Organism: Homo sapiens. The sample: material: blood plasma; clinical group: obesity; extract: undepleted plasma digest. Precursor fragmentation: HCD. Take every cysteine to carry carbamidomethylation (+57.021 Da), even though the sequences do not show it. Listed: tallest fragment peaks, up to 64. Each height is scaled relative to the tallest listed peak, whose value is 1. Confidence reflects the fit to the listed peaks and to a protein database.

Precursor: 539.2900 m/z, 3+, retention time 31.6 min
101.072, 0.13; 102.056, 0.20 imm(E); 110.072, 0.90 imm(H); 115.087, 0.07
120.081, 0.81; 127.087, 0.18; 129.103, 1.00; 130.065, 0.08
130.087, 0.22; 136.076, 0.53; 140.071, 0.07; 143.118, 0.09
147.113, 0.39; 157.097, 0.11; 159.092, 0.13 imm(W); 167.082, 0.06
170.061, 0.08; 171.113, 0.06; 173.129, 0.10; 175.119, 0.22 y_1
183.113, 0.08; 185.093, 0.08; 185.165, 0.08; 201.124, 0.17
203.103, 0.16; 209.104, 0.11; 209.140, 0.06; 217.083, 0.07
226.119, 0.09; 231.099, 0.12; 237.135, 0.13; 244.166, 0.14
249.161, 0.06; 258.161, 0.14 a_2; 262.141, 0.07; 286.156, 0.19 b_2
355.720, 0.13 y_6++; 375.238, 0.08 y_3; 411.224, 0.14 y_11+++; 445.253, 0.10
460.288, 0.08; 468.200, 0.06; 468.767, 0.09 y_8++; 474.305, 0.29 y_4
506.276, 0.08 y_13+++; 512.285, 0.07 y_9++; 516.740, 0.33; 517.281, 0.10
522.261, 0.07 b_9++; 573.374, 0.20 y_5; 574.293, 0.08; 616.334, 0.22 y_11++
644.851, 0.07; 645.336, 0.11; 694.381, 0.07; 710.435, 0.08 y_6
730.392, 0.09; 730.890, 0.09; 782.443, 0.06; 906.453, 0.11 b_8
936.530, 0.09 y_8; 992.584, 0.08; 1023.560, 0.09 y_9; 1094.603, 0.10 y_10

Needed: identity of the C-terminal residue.
Arginine [R].

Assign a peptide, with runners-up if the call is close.
VWVHASPEHVVVTR
Chance of being right: 0.90
Also possible: nothing close